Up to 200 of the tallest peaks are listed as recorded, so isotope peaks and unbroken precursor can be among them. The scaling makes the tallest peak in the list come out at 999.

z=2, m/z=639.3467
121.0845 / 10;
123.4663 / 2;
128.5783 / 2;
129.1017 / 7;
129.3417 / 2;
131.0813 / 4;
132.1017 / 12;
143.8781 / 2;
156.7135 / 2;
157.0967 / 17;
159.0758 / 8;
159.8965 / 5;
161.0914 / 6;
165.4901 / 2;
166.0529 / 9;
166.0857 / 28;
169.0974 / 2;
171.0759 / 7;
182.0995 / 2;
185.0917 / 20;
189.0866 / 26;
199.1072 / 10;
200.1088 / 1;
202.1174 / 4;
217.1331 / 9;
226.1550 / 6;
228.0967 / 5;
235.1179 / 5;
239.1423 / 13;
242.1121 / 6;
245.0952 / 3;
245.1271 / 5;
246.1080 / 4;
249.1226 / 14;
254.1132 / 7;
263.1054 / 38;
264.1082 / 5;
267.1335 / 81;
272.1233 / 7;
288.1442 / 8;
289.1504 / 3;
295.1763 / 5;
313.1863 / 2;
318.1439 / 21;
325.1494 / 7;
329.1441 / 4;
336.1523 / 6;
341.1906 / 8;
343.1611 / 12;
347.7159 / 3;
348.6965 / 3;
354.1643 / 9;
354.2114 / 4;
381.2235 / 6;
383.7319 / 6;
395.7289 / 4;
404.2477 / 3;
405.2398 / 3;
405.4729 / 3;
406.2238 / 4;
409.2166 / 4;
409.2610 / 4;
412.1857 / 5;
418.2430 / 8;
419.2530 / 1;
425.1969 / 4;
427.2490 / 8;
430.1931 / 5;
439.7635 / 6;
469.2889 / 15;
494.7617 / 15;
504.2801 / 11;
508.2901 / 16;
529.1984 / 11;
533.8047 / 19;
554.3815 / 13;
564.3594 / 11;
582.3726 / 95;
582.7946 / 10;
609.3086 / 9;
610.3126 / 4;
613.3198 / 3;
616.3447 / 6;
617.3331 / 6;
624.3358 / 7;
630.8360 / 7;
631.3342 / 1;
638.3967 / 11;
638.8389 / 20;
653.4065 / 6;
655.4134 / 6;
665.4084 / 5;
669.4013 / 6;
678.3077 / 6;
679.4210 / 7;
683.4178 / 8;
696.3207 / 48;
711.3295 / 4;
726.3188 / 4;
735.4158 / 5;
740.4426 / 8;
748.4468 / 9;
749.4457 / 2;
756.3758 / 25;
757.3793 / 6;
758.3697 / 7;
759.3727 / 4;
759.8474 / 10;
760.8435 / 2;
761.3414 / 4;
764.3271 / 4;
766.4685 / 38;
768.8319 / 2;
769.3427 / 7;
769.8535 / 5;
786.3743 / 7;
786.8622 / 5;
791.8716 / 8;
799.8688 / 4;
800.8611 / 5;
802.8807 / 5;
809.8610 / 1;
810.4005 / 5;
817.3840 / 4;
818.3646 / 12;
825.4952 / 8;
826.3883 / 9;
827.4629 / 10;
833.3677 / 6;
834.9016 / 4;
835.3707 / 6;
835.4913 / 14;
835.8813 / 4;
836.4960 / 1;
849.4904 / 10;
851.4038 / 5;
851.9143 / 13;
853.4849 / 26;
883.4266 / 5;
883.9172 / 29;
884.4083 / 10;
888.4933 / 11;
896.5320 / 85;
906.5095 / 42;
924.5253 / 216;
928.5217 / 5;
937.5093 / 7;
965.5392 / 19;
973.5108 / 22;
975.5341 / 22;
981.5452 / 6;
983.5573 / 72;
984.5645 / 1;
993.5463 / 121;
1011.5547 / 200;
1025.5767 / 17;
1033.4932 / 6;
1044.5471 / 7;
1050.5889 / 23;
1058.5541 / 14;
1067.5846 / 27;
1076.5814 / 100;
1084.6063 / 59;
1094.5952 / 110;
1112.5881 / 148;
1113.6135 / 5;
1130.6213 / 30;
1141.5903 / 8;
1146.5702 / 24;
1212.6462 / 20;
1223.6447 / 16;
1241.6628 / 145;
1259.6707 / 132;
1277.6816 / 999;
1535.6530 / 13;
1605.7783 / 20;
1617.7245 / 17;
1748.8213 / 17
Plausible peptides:
1. SPRKLPSSASTF	99%
PTMs: none; Precursor error: +1.0 ppm; Intensity explained: 65%; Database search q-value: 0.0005; Source protein: Interleukin-1 receptor-associated kinase 1 (IRAK1, P51617); Position in protein: 131-142
Ion assignments: 1277.6816 = prec+, 924.5253 = b9+, 1011.5547 = b10+, 1112.5881 = b11+, 993.5463 = b10-H2O+, 1094.5952 = b11-H2O+, 1076.5814 = y10-NH3+, 582.3726 = b5+, 896.5320 = a9+, 267.1335 = y2+, 983.5573 = a10+, 1084.6063 = a11+, 696.3207 = y7+, 906.5095 = b9-H2O+, 166.0857 = y1+, 853.4849 = b8+, 185.0917 = b2+, 157.0967 = a2+, 469.2889 = b4+, 249.1226 = y2-H2O+, 343.1611 = int. PSSA, 564.3594 = b5-H2O+, 748.4468 = b7-H2O+, 354.1643 = y3+, 427.2490 = b8++, 418.2430 = b8-H2O++, 341.1906 = b3+, 825.4952 = a8+, 254.1132 = int. PSS-H2O, 272.1233 = int. PSS, 679.4210 = b6+, 937.5093 = y9+, 630.8360 = prec-NH3++, 336.1523 = y3-H2O+, 678.3077 = y7-H2O+, 383.7319 = b7++, 430.1931 = int. PSSAS, 228.0967 = int. SSA-H2O, 425.1969 = y4+, 246.1080 = int. SSA, 749.4457 = b7-H2O+ isotope, 984.5645 = a10+ isotope, 631.3342 = prec-NH3++ isotope

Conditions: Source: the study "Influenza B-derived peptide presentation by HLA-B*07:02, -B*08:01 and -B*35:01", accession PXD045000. The sample derives from Homo sapiens. Recorded for this sample: strain: C1R.B*07:02; material: B-lymphoblastoid cells; genotype: transfected with HLA-B*07:02; treatment: uninfected; extract: HLA class I peptides immunopurified with W6/32 antibody; fraction: pool 2. Enzyme: none (no digestion step). Measured on Q Exactive.